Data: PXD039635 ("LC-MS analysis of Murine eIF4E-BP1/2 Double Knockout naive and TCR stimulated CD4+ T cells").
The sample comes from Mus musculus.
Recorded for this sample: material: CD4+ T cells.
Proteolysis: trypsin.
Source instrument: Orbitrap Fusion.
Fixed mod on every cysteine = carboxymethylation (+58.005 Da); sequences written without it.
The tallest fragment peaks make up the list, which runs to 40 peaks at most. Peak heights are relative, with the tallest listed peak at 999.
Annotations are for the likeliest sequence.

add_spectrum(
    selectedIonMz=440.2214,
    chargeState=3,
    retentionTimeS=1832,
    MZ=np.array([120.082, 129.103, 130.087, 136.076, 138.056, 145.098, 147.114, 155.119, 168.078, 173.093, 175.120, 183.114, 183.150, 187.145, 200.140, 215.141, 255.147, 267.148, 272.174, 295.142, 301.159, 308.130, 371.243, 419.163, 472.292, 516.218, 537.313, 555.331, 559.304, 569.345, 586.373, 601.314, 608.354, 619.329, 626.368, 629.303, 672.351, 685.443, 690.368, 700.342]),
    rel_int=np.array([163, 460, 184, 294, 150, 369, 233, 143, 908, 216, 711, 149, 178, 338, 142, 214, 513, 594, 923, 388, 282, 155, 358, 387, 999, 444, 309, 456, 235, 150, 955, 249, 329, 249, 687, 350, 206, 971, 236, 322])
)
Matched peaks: 175.12 y1 | 272.17 y2 | 371.24 y3 | 472.29 y4 | 619.33 y5 | 690.37 y6 | 419.16 b3 | 516.22 b4 | 629.30 b5 | 700.34 b6 | 255.15 y2-NH3 | 555.33 y5-CH4SO | 601.31 y5-H2O | 301.16 y5-H2O++ | 626.37 y6-CH4SO | 672.35 y6-H2O
Shortlist:
* KCEPIAM[+15.9949]TVPR [confident]
Modified residues: oxidation on M7 | Calculated mass: 1317.6421 Da | Bond coverage: 8 of 10 | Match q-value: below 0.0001 | Residues the ladder does not order: K1-E3